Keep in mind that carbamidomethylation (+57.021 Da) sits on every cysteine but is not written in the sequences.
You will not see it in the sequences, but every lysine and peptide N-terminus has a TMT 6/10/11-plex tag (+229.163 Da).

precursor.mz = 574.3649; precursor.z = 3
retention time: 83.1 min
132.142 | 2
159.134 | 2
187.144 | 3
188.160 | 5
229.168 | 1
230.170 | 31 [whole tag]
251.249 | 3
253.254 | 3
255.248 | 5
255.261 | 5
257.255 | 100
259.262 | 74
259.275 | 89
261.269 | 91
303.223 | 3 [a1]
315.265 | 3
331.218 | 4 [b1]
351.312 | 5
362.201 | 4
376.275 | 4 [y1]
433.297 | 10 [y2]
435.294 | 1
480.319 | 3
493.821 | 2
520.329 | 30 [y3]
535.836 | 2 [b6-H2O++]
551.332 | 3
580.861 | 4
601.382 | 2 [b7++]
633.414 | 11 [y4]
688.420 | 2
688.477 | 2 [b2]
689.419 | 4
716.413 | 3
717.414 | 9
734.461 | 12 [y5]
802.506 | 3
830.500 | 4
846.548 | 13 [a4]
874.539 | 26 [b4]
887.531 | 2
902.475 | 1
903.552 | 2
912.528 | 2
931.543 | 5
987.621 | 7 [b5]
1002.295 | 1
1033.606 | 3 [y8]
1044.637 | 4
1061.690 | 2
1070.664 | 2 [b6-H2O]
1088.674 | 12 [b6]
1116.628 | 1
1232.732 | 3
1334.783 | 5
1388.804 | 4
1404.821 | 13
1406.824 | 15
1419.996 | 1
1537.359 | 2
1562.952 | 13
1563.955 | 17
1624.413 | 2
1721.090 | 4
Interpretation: TKGEITISGK
Confidence in the match: 99%
Modifications: only the fixed ones; Calculated mass: 1720.0703 Da; Error: +1.5 ppm; Explained intensity: 25%; Backbone bonds with an ion: 8 of 9; Precursor neutral mass: 1720.073 Da

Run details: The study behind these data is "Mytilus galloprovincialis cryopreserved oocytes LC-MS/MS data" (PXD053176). The biological source of the sample is Mytilus galloprovincialis. Proteins were digested with trypsin. Acquisition was done on LTQ Orbitrap Elite.